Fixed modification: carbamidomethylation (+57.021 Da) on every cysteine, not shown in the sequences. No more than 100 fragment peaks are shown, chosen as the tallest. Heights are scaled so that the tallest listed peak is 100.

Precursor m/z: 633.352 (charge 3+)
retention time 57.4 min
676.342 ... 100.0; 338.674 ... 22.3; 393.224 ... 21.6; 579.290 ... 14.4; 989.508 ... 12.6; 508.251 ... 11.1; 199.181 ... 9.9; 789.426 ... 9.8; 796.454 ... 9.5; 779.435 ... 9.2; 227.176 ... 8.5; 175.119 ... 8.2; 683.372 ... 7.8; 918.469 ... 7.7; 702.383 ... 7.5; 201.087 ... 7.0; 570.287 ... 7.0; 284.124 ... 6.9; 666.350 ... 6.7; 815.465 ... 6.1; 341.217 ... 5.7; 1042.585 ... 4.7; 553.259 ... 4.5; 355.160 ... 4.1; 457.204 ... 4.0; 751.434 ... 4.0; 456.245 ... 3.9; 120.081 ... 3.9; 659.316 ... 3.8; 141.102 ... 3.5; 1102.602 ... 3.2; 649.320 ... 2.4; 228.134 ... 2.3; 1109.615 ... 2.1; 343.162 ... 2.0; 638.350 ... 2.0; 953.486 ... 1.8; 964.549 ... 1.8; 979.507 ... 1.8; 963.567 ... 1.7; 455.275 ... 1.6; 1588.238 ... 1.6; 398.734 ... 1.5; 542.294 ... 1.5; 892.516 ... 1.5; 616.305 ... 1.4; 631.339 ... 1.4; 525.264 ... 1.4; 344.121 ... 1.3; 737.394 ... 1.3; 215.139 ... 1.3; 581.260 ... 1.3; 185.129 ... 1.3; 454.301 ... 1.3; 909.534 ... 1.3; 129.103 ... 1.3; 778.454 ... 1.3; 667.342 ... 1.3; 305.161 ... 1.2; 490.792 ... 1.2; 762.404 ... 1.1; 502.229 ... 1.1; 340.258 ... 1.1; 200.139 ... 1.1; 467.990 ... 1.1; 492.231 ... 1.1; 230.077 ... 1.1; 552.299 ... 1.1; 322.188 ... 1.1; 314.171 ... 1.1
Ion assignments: 175.119 (y1) | 322.188 (y2) | 393.224 (y3) | 508.251 (y4) | 579.290 (y5) | 676.342 (y6) | 338.674 (y6^2+) | 789.426 (y7) | 918.469 (y8) | 989.508 (y9) | 1102.602 (y10) | 227.176 (b2) | 340.258 (b3) | 454.301 (b4) | 683.372 (b6) | 796.454 (b7) | 909.534 (b8) | 1109.615 (b10) | 305.161 (y2-17) | 659.316 (y6-17) | 552.299 (b5-17) | 666.350 (b6-17) | 778.454 (b7-18) | 779.435 (b7-17) | 892.516 (b8-17) | 199.181 (a2) | 185.129 (internal LA) | 200.139 (internal LN-28) | 201.087 (internal AE) | 228.134 (internal LN) | 230.077 (internal ND) | 284.124 (internal PAD) | 314.171 (internal LAE) | 341.217 (internal LLN) | 343.162 (internal LND) | 344.121 (internal NDN) | 355.160 (internal PADA) | 456.245 (internal LLND) | 457.204 (internal LNDN) | 502.229 (internal PADAF) | 120.081 (Imm-F)
Possible sequences:
#1 LLLNDNLLAELPADAFR [99%]
PTMs: none
Bond coverage: 14 of 16
Protein match: Nyctalopin (NYX, Q9GZU5)
Position in protein: 230-246
Protein's organism: Homo sapiens
Measured neutral mass: 1897.034 Da
Stretches of unproven order: D5-N6

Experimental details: Sampled organism(s): Homo sapiens. MS2 fragmentation method: HCD.